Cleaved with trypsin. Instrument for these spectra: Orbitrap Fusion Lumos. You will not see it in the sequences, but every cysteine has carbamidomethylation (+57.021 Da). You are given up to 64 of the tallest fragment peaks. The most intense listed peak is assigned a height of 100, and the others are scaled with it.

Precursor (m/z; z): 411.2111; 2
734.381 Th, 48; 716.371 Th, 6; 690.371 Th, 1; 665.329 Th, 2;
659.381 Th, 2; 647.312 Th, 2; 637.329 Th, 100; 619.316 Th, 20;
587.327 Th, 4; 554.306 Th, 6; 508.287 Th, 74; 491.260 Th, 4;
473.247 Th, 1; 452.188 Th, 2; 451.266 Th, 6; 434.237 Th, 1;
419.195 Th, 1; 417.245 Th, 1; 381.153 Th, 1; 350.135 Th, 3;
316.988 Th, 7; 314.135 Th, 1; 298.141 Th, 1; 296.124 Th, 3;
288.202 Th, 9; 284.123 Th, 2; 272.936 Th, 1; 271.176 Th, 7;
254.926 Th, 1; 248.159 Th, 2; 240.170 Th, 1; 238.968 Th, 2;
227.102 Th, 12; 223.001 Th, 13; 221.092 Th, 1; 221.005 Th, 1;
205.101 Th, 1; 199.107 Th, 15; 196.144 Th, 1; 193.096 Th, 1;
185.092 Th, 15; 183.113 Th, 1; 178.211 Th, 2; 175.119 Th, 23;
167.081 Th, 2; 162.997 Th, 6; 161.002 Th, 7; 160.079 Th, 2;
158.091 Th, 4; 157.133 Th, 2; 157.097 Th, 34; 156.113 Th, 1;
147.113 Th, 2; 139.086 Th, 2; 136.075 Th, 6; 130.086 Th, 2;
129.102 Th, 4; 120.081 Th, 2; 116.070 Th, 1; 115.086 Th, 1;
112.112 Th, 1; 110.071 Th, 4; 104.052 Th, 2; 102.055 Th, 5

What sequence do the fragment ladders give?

Neutral precursor mass: 820.408 Da, from m/z 411.2111 at charge 2+.

y ladder (C-terminus first), start = water + proton (19.018):
y1 175.119: +156.101 = R
y2 288.202: +113.083 = L/I
y3 451.266: +163.064 = Y
y4 508.287: +57.021 = G
y5 637.329: +129.042 = E
y6 734.381: +97.052 = P
Delta (MH+ - last y): 87.03 = S

b ions: N-terminus first, starting mass one proton (1.007):
b2 185.092: +184.085 = a gap, perhaps P + S
b3 314.135: +129.043 = E

matched_peptide = SPEGYLR; calculated_mass = 820.408 Da. Caveat: nothing in these steps tells L from I.

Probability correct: 0.99
Assigned peaks: y1 (175.119) | y2 (288.202) | y3 (451.266) | y4 (508.287) | y5 (637.329) | y6 (734.381) | b2 (185.092) | b3 (314.135) | y1-NH3 (158.091) | y2-NH3 (271.176) | y3-NH3 (434.237) | y4-NH3 (491.260) | y5-H2O (619.316) | y6-H2O (716.371) | b2-H2O (167.081) | b3-H2O (296.124) | a2 (157.097) | internal GY-CO (193.096) | internal PE-CO (199.107) | internal GY (221.092) | internal PE (227.102) | internal PEG (284.123) | internal EGY (350.135) | imm(E) (102.055) | imm(Y) (136.075)